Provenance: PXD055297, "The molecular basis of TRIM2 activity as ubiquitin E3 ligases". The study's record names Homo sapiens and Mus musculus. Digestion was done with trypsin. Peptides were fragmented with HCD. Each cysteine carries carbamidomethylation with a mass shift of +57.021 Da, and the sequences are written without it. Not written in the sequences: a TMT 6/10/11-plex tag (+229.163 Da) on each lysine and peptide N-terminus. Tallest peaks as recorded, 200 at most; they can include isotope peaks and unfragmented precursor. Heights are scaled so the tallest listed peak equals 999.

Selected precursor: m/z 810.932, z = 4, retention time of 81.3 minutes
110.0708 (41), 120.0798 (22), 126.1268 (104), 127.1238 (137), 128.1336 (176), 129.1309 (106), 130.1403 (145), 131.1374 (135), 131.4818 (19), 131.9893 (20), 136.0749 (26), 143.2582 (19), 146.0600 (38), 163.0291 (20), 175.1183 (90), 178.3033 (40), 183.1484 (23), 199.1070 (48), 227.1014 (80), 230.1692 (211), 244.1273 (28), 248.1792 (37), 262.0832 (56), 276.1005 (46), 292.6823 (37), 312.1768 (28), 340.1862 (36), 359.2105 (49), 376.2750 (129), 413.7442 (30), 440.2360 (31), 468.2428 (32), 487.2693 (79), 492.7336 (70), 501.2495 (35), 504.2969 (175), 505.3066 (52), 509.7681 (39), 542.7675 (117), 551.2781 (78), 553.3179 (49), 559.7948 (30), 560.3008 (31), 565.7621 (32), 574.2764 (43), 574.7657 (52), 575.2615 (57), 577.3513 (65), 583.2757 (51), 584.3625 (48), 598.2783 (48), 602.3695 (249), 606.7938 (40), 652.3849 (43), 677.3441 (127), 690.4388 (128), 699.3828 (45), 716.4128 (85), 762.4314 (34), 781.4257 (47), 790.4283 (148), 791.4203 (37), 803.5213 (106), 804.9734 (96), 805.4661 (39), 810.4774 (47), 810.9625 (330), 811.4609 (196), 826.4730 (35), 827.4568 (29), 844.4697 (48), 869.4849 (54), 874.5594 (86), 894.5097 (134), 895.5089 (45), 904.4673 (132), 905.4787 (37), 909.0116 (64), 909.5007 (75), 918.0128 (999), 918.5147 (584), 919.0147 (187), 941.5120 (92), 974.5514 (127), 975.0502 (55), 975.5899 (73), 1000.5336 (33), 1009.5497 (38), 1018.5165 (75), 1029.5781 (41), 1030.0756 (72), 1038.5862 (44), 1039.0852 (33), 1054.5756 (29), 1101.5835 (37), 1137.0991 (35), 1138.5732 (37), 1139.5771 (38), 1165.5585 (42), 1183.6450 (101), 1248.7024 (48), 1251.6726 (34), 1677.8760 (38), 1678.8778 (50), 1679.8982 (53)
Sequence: EQW[Trp->Kynurenin]LNNM[Oxidation]QIPEKLEDLEVIQHR, probable
Mods: oxidation to kynurenine on W3 and oxidation on M7
Bond coverage: 21 of 21
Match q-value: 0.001
Measured neutral mass: 3239.699 Da
Order not shown by the fragments: none
What each peak is: 175.1183 y1 +R, 312.1768 y2 +H, 440.2360 y3 +Q, 553.3179 y4 +I, 652.3849 y5 +V, 781.4257 y6 +E, 894.5097 y7 +L, 1009.5497 y8 +D, 1138.5732 y9 +E, 1251.6726 y10 +L, 804.9734 y11^2 +K, 869.4849 y12^2 +E, 918.0128 y13^2 +P, 974.5514 y14^2 +I, 1038.5862 y15^2 +Q, 359.2105 b1 +E, 487.2693 b2 +Q, 677.3441 b3 +W[Trp->Kynurenin], 790.4283 b4 +L, 904.4673 b5 +N, 1018.5165 b6 +N, 1165.5585 b7 +M[Oxidation], 909.0116 y13-H2O^2, 909.5007 y13-NH3^2, 1029.5781 y15-H2O^2, 1030.0756 y15-NH3^2, 762.4314 a4, 199.1070 internal PE-CO, 227.1014 internal PE, 262.0832 internal NM[Oxidation], 276.1005 internal M[Oxidation]Q, 340.1862 internal IPE, 468.2428 internal QIPE, 584.3625 internal PEK, 941.5120 internal PEKLED, 110.0708 imm H, 230.1692 whole tag, 126.1268 reporter ion, 127.1238 reporter ion, 128.1336 reporter ion, 129.1309 reporter ion, 130.1403 reporter ion, 131.1374 reporter ion, 895.5089 y7 iso1, 905.4787 b5 iso1, 918.5147 y13^2 iso1, 919.0147 y13^2 iso2, 975.0502 y14^2 iso1, 1039.0852 y15^2 iso1, 1139.5771 y9 iso1